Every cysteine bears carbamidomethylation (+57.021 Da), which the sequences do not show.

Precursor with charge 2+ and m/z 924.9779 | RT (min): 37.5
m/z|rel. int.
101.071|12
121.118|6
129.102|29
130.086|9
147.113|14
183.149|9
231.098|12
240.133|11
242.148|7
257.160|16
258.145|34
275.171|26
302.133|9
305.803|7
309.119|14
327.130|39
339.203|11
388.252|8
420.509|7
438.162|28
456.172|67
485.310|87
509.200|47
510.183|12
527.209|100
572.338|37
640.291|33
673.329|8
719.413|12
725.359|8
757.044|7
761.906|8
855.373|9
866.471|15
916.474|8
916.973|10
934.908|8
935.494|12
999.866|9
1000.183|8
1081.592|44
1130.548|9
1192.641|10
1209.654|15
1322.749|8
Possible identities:
1. [Gln->pyro-Glu]-QNTEALQSKFFSPLQK, secure
Modified residues: cyclisation to pyroglutamate on the N-terminus; Elemental formula: C84H129N21O26; Precursor error: -0.3 ppm; Species: Homo sapiens; Neutral mass: 1847.941 Da
Assignments: 101.071: imm. Q | 129.102: y1-H2O | 130.086: y1-NH3 | 147.113: y1 | 231.098: int(TE) | 242.148: int(LQ) | 257.160: y2-H2O | 258.145: y2-NH3 | 275.171: y2 | 302.133: int(TEA) | 309.119: b3-H2O | 327.130: b3 | 339.203: int(PLQ) | 388.252: y3 | 438.162: b4-H2O | 456.172: b4 | 485.310: y4 | 509.200: b5-H2O | 510.183: b5-NH3 | 527.209: b5 | 572.338: y5 | 640.291: b6 | 719.413: y6 | 761.906: y13^2 | 855.373: b8 | 866.471: y7 | 916.474: prec-NH3^2 | 916.973: prec-NH3^2 13C | 1081.592: y9 | 1130.548: b10 | 1192.641: y10-NH3 | 1209.654: y10 | 1322.749: y11

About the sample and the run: Sampled organism(s): Homo sapiens. Sample conditions: material: ejaculated spermatozoa. Which fragmentation method? HCD.